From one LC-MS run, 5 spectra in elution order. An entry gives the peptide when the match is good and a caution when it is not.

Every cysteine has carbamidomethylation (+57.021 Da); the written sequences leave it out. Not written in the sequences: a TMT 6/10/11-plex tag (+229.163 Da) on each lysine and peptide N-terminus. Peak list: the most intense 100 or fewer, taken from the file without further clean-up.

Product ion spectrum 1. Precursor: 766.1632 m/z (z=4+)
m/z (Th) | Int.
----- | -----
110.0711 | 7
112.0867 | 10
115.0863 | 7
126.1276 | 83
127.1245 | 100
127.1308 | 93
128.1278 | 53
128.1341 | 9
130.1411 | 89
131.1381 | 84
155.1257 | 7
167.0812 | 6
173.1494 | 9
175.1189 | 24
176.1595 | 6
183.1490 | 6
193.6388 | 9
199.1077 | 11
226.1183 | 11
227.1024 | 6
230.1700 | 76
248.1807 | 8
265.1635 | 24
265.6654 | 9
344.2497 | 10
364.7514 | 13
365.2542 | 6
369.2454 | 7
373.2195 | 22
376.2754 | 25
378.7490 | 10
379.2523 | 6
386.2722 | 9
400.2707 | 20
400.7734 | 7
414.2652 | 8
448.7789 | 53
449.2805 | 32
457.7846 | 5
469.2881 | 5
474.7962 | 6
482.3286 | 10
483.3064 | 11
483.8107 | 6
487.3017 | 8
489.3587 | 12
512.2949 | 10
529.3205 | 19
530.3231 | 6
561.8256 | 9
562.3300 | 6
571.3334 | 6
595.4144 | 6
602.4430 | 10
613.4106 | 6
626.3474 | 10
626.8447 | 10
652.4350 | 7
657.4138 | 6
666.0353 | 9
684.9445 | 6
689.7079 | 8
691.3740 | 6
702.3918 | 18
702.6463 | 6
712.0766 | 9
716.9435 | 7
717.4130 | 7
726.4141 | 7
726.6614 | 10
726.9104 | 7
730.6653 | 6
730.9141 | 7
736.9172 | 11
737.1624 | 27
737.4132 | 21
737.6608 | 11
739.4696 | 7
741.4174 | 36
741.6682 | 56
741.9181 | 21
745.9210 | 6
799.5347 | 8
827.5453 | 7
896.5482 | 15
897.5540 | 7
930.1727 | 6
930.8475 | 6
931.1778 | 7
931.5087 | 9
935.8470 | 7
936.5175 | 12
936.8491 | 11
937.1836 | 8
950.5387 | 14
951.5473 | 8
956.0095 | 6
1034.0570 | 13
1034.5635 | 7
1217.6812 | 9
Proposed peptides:
* RILGSAS[+79.9663]PEEEQEKPILDRPTR via the M+2 peak (prob. 85%)
* anything else (prob. 15%)
Share of listed intensity explained: 57%
Bond coverage: 6 of 21
Protein match: SUZ RNA-binding domain-containing (SZRD1, Q7Z422)
Ion assignments: 112.09 imm. R-NH3, 126.13 tag reporter, 127.12 tag reporter, 127.13 tag reporter, 128.13 tag reporter, 128.13 tag reporter, 130.14 tag reporter, 131.14 tag reporter, 175.12 y1, 193.64 b1++, 230.17 intact tag, 265.16 y4++, 265.67 y4++ iso1, 373.22 y3, 378.75 b5++, 379.25 b5++ iso1, 386.27 b1, 414.27 b6++, 448.78 b7-H3PO4++, 449.28 b7-H3PO4++ iso1, 482.33 b2-NH3, 512.29 y4-NH3, 529.32 y4, 530.32 y4 iso1, 561.83 b9-H3PO4++, 562.33 b9-H3PO4++ iso1, 595.41 b3-NH3, 652.44 b4-NH3, 739.47 b5-NH3, 896.55 b7-H3PO4, 897.55 b7-H3PO4 iso1, 950.54 y8-NH3, 951.55 y8-NH3 iso1

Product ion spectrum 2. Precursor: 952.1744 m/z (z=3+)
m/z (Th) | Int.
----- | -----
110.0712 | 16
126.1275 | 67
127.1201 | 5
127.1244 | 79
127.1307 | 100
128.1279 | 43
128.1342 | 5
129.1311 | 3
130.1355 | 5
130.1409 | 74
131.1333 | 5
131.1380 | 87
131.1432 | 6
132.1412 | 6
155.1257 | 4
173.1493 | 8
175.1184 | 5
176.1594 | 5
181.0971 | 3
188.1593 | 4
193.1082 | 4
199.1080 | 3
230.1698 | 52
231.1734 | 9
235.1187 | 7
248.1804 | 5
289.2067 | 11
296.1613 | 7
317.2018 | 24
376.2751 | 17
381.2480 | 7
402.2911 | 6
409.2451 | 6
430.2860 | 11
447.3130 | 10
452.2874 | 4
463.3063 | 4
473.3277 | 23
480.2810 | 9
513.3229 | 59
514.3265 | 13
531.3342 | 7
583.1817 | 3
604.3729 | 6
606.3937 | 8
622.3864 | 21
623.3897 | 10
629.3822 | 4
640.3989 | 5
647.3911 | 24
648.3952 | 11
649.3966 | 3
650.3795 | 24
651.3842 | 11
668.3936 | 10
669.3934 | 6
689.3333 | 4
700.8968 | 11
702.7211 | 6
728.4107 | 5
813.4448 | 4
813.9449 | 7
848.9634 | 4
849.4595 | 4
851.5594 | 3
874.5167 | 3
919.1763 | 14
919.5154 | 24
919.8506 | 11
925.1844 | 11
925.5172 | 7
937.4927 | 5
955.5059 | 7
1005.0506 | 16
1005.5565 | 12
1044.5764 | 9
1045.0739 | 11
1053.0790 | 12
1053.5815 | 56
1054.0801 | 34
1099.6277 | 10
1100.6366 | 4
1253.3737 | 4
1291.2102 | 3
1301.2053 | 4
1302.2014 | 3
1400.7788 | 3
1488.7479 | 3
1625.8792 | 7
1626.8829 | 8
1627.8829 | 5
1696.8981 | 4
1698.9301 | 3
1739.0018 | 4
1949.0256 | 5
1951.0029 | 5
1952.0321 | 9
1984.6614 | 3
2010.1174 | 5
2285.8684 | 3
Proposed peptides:
* SLTHPPT[+79.9663]IAPEGSRPQGGLPSSK via the M+2 peak (prob. 95%)
Share of listed intensity explained: 65%
Bond coverage: 11 of 22
Protein match: Probable helicase senataxin (SETX, Q7Z333)
Ion assignments: 110.07 imm. H, 126.13 tag reporter, 127.12 tag reporter, 127.12 tag reporter, 127.13 tag reporter, 128.13 tag reporter, 128.13 tag reporter, 129.13 tag reporter, 130.14 tag reporter, 130.14 tag reporter, 131.13 tag reporter, 131.14 tag reporter, 131.14 tag reporter, 132.14 tag reporter iso1, 230.17 intact tag, 231.17 intact tag iso1, 289.21 a1, 317.20 b1, 376.28 y1, 402.29 a2, 430.29 b2, 463.31 y2, 513.32 b3-H2O, 514.33 b3-H2O iso1, 531.33 b3, 629.38 y4-H2O, 640.40 a4, 647.39 y4, 648.40 y4 iso1, 649.40 y4 iso2, 650.38 b4-H2O, 651.38 b4-H2O iso1, 668.39 b4, 669.39 b4 iso1, 813.44 y14++, 813.94 y14++ iso1, 848.96 y15++, 849.46 y15++ iso1, 874.52 y7, 1099.63 y9, 1100.64 y9 iso1, 1625.88 y14, 1626.88 y14 iso1, 1627.88 y14 iso2, 1696.90 y15

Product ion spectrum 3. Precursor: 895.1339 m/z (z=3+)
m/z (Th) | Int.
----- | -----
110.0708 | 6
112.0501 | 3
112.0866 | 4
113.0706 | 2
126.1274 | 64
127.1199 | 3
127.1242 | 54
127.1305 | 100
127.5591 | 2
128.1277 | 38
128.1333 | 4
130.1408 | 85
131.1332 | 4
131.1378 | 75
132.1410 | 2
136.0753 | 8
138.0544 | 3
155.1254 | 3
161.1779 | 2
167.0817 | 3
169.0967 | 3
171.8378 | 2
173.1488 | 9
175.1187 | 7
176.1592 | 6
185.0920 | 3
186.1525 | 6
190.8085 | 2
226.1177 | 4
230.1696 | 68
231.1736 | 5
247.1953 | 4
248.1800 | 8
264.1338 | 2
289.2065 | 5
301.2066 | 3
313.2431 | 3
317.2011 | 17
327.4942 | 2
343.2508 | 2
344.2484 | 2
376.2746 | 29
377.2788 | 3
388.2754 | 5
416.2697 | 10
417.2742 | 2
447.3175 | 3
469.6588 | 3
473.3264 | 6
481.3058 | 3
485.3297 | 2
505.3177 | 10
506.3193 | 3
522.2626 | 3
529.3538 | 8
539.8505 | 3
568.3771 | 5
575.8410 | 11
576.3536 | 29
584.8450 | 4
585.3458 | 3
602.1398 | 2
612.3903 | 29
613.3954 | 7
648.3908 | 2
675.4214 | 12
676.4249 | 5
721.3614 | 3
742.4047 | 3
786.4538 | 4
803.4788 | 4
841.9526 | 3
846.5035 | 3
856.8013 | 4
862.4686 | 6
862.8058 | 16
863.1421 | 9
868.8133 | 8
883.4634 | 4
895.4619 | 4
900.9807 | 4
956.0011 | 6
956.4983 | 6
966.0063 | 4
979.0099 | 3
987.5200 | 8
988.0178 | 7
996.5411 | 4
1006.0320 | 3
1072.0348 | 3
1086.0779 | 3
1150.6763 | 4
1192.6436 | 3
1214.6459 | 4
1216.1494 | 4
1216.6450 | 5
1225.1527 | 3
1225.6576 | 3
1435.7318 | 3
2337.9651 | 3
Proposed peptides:
* SVLT[+79.9663]PLRGDVASCNTQVAEK (prob. 99%)
Share of listed intensity explained: 78%
Bond coverage: 10 of 19
Protein match: Zinc finger CCCH domain-containing protein 11A (ZC3H11A, O75152)
Ion assignments: 112.09 imm. R-NH3, 126.13 tag reporter, 127.12 tag reporter, 127.12 tag reporter, 127.13 tag reporter, 128.13 tag reporter, 128.13 tag reporter, 130.14 tag reporter, 131.13 tag reporter, 131.14 tag reporter, 132.14 tag reporter iso1, 230.17 intact tag, 231.17 intact tag iso1, 289.21 a1, 317.20 b1, 376.27 y1, 377.28 y1 iso1, 388.28 a2, 416.27 b2, 417.27 b2 iso1, 505.32 y2, 506.32 y2 iso1, 529.35 b3, 575.84 b9-H3PO4++, 576.35 y3, 612.39 b4-H3PO4, 613.40 b4-H3PO4 iso1, 675.42 y4, 676.42 y4 iso1, 786.45 y5-NH3, 803.48 y5, 862.47 precursor-H3PO4+++, 862.81 precursor-H3PO4+++ iso1, 863.14 precursor-H3PO4+++ iso2, 956.00 b16-H3PO4++, 956.50 b16-H3PO4++ iso1, 979.01 y16-NH3++, 987.52 y16++, 988.02 y16++ iso1, 1150.68 b9-H3PO4, 1435.73 y11

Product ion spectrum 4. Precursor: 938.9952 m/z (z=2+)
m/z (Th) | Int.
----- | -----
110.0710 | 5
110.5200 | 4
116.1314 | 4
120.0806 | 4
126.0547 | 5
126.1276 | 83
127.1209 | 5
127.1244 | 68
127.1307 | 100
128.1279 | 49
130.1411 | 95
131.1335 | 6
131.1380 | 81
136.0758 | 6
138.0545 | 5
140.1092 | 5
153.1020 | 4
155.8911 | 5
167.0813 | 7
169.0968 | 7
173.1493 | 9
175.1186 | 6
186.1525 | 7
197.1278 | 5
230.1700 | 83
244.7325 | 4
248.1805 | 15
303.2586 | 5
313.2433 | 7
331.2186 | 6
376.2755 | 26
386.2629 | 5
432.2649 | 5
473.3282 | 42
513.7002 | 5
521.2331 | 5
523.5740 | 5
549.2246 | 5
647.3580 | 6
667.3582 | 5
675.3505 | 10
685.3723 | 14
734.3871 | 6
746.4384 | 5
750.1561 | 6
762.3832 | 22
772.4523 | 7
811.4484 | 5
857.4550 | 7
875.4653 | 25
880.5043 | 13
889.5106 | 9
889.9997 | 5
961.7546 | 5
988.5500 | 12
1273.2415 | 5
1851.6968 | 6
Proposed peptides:
* TTNESLLTS[+79.9663]FPK via the M+1 peak (prob. 55%)
* TTNESLLT[+79.9663]SFPK via the M+1 peak (prob. 40%)
The doubt is over which residue is modified.
Protein match: RB1-inducible coiled-coil protein 1 (RB1CC1, Q8TDY2)
Ion assignments for the first candidate: 120.08 imm. F, 126.13 tag reporter, 127.12 tag reporter, 127.12 tag reporter, 127.13 tag reporter, 128.13 tag reporter, 130.14 tag reporter, 131.13 tag reporter, 131.14 tag reporter, 230.17 intact tag, 331.22 b1, 376.28 y1, 432.26 b2, 473.33 y2, 647.36 a4, 675.35 b4, 734.39 a5, 762.38 b5, 857.46 b6-H2O, 875.47 b6, 889.51 precursor-H3PO4++, 988.55 b7

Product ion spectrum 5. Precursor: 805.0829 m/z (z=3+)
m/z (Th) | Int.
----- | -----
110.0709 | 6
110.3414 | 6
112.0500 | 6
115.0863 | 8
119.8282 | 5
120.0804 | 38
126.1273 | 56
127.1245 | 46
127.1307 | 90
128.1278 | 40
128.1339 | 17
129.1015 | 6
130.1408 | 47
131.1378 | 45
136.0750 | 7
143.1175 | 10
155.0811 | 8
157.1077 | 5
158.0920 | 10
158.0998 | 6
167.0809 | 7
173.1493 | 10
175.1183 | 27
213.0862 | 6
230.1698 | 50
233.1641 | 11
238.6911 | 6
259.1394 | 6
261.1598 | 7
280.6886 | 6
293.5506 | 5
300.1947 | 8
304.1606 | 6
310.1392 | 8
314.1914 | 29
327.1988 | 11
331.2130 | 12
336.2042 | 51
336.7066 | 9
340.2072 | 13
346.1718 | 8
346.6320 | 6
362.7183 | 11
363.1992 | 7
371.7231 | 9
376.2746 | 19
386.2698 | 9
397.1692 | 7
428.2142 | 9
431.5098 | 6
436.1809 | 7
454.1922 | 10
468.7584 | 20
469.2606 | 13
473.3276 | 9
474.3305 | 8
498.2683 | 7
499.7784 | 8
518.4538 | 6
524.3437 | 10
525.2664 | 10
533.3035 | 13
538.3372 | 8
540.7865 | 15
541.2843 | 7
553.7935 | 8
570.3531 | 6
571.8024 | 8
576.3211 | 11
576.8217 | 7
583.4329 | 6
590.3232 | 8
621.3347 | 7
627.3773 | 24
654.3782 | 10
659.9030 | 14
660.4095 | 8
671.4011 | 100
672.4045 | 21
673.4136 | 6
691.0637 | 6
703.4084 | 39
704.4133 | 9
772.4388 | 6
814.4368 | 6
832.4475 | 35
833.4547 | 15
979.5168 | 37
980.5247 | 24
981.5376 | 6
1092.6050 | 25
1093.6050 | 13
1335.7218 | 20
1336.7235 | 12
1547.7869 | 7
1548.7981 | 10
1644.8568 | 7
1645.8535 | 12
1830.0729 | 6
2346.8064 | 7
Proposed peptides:
* RTTT[+79.9663]PPDSGVLFEGLGISTR (prob. 85%)
* RTT[+79.9663]TPPDSGVLFEGLGISTR (prob. 10%)
The doubt is over which residue is modified.
Share of listed intensity explained: 67%
Bond coverage: 11 of 19
Protein match: E3 ubiquitin-protein ligase Topors (TOPORS, Q9NS56)
Ion assignments for the first candidate: 120.08 imm. F, 126.13 tag reporter, 127.12 tag reporter, 127.13 tag reporter, 128.13 tag reporter, 128.13 tag reporter, 130.14 tag reporter, 131.14 tag reporter, 157.11 y1-H2O, 158.09 y1-NH3, 175.12 y1, 213.09 int. PD, 230.17 intact tag, 233.16 int. LF-CO, 259.14 y2-NH3, 261.16 int. LF, 310.14 int. PPD, 336.20 b4-H3PO4++, 336.71 b4-H3PO4++ iso1, 346.17 y3-NH3, 363.20 y3, 386.27 b1, 397.17 int. PPDS, 454.19 int. PPDSG, 533.30 y5, 570.35 b3-H2O, 671.40 b4-H3PO4, 672.40 b4-H3PO4 iso1, 673.41 b4-H3PO4 iso2, 703.41 y7, 704.41 y7 iso1, 814.44 y8-H2O, 832.45 y8, 833.45 y8 iso1, 979.52 y9, 980.52 y9 iso1, 1092.61 y10, 1093.61 y10 iso1, 1335.72 y13, 1336.72 y13 iso1, 1547.79 y15, 1548.80 y15 iso1, 1644.86 y16, 1645.85 y16 iso1

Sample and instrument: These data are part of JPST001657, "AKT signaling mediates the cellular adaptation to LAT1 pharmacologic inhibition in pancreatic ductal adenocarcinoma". Sampled organism(s): Homo sapiens. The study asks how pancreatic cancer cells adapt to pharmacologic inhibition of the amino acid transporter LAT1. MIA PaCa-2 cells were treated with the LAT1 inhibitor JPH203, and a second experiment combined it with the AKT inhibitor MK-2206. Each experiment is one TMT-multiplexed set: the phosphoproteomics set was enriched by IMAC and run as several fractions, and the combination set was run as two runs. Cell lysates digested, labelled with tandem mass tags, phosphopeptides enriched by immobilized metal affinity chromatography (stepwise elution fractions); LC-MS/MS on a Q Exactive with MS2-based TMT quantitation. The proteins underwent trypsin digestion. The peptides were measured on Q Exactive.